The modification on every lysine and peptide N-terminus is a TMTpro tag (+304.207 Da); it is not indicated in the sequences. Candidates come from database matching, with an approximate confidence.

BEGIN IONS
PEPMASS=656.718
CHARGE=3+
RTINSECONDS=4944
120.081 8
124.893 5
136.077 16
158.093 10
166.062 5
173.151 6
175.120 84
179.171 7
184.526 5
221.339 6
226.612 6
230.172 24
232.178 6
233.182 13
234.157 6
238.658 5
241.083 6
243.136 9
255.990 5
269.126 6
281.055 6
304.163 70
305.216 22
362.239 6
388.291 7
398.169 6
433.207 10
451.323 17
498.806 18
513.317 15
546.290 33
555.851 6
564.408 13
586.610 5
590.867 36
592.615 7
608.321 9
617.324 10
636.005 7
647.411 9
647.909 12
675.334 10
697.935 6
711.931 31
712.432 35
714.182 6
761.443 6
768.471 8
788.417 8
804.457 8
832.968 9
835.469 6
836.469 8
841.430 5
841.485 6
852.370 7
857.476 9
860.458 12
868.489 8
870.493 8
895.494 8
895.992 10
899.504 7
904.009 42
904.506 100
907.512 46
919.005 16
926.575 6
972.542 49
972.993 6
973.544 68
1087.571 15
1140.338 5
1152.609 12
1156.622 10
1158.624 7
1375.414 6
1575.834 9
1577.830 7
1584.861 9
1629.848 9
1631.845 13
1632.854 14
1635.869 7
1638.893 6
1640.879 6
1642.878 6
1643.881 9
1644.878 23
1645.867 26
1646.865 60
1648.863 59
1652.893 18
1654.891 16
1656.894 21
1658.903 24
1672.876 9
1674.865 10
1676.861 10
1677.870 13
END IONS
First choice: GSKDLAIEIEER
Match confidence: 99%
Lower-ranked matches: -
Mods: only the fixed ones; Molecular formula: C73[13C]14H148N18[15N]4O28; Intensity explained: 30%; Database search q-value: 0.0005; Organism: Mus musculus; Order not shown by the fragments: S2-K3, L5-A6
Ion assignments: y1-NH3 at 158.093, y1 at 175.120, y2 at 304.163, tag ion at 305.216, b1 at 362.239, y3 at 433.207, b4²⁺ at 498.806, y4 at 546.290, b6²⁺ at 590.867, b7²⁺ at 647.411, b7²⁺ 13C at 647.909, y5 at 675.334, b8²⁺ at 711.931, b8²⁺ 13C at 712.432, b9²⁺ at 768.471, y6 at 788.417, y8 at 972.542, y9 at 1087.571

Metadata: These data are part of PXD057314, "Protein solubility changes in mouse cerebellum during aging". Species sampled: Mus musculus. Conditions of this sample: run type: fraction series; material: cerebellum; fraction: 64. The protein sample was treated with trypsin for digestion. Instrument: Orbitrap Exploris 480 (fragmentation by HCD).